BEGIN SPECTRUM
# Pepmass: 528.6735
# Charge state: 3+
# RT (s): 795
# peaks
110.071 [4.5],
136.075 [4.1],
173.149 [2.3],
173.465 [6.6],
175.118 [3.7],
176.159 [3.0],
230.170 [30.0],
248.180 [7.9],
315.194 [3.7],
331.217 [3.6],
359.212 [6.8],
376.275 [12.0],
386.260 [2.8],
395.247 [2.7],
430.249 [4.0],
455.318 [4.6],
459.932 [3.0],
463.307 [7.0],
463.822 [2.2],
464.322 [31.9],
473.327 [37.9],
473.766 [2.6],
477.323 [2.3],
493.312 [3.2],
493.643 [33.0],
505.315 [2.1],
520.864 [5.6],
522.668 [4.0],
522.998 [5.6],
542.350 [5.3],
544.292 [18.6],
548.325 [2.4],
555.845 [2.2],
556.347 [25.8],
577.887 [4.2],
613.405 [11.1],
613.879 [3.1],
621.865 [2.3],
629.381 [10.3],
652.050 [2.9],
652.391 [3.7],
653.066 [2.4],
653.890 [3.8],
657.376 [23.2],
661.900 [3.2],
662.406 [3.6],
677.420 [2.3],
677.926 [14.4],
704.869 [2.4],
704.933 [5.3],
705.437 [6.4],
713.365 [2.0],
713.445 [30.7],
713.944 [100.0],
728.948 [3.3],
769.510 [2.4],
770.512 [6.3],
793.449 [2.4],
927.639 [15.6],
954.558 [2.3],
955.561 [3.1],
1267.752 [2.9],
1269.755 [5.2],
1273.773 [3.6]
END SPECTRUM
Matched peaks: [(473.327, "y2"), (464.322, "y4^2"), (230.170, "cleaved tag"), (556.347, "b6^2"), (657.376, "b4"), (544.292, "b3"), (927.639, "y4"), (376.275, "y1"), (613.405, "y7^2"), (629.381, "a4"), (359.212, "b1"), (520.864, "y5^2"), (522.998, "precursor-NH3^3"), (455.318, "y2-H2O"), (577.887, "y6^2"), (430.249, "b2"), (522.668, "precursor-H2O^3"), (331.217, "a1")]
ID: [TMT6plex]-EANIPK[TMT6plex]PK[TMT6plex], 0.99
Modifications: a TMT 6/10/11-plex tag on the N-terminus, a TMT 6/10/11-plex tag on K6 and a TMT 6/10/11-plex tag on K8; Precursor mass error: -1.8 ppm; Intensity explained: 44%; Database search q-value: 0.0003; Neutral mass: 1582.999 Da

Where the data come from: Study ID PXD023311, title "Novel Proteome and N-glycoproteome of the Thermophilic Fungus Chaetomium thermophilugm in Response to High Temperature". Taxon: Thermochaetoides thermophila. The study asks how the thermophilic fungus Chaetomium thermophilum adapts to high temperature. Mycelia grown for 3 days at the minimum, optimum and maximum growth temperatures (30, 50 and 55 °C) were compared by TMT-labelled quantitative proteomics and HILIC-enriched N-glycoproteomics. Sample details: strain: CGMCC 3.17990; material: mycelium; medium: CCM medium; time: 3 days growth; temperature: 30, 50 and 55 °C mixed in one TMT set; fraction: 13. Proteins were subjected to digestion with trypsin. Instrument: Q Exactive Plus; fragmentation: HCD.